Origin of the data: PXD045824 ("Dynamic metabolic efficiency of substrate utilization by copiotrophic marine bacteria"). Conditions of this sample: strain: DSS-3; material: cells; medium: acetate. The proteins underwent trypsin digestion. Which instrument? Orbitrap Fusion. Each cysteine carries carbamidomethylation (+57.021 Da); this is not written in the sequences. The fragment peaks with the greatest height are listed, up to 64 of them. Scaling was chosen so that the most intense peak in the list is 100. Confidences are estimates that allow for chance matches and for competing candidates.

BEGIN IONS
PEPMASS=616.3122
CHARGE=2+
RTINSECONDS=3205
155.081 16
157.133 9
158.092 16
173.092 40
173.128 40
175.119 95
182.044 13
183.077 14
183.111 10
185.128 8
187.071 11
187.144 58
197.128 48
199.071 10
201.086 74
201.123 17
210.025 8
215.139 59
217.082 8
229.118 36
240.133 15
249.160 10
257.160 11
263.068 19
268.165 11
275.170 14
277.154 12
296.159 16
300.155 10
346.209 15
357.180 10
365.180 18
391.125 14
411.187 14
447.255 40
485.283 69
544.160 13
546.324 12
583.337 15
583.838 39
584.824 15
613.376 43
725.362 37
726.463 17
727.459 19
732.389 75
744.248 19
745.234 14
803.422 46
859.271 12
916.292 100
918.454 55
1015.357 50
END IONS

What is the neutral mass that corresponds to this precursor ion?
Applying (m/z − 1.00728) × 2 yields 1230.610 Da.

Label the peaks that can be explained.
m/z 173.092: a2
m/z 183.077: b2-H2O
m/z 201.086: b2
m/z 257.160: y2-H2O
m/z 275.170: y2
m/z 296.159: b3-H2O
m/z 300.155: internal ALD
m/z 346.209: y3
m/z 411.187: b4-H2O
m/z 447.255: y4
m/z 546.324: y5
m/z 732.389: y7
m/z 803.422: y8
m/z 918.454: y9

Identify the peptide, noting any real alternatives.
EALDAGEVTAQK - 99%

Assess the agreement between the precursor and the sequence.
A theoretical m/z of 616.3119 puts the error at +0.5 ppm.

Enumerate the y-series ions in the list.
y2, y3, y4, y5, y7, y8 and y9.

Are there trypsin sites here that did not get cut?
Zero missed sites.

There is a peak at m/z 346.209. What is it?
The ion at m/z 346.209 is y3, corresponding to the last 3 residues (AQK), charge 1+.